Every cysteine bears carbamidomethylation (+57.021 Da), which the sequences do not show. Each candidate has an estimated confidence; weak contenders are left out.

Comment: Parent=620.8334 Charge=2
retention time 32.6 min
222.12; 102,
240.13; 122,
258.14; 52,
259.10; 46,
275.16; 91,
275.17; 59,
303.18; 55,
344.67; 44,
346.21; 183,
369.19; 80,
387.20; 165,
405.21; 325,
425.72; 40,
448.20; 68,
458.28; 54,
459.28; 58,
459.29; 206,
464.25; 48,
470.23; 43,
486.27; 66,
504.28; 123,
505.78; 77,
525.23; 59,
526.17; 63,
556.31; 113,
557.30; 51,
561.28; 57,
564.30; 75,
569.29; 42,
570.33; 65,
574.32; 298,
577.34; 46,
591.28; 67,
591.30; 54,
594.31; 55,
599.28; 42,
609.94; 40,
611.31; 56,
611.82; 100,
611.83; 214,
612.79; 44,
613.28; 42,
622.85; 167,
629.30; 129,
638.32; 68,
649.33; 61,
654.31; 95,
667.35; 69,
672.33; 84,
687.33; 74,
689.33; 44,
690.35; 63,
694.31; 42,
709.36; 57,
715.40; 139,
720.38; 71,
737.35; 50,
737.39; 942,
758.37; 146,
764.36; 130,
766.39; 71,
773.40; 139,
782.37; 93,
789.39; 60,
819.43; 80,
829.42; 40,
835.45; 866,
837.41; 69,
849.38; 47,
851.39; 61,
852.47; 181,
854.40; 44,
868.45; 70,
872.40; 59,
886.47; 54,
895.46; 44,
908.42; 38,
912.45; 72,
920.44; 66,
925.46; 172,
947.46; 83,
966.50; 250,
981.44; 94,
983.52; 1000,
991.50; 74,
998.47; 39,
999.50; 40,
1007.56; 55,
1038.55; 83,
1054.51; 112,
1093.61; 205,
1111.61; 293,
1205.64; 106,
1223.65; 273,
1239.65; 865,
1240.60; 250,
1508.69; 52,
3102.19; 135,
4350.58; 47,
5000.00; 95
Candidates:
1. EKFVYDIAQK: 0.99
Formula: C58H89N13O17; Mass error: +1.9 ppm; Intensity explained: 41%; Bond coverage: 8 of 9; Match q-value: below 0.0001
Peak labels: y8 at 983.52 | y6 at 737.39 | b3 at 405.21 | y5 at 574.32 | y9 at 1111.61 | b8 at 966.50 | parent-H2O²⁺ at 611.83 | y4 at 459.29 | y9-H2O at 1093.61 | y3 at 346.21 | b3-H2O at 387.20 | b6-H2O at 764.36 | b4 at 504.28 | b2-H2O at 240.13 | y9²⁺ at 556.31 | b6 at 782.37 | y6²⁺ at 369.19 | y7-NH3 at 819.43 | b5 at 667.35 | b4-H2O at 486.27 | b5-H2O at 649.33 | y2 at 275.17 | b2 at 258.14 | y5-NH3 at 557.30 | b7 at 895.46

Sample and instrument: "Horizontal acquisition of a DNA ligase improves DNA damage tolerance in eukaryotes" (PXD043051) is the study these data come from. Biological source: Adineta vaga. Recorded for this sample: material: whole animal soluble protein extract. enzyme=trypsin. The data come from timsTOF Pro.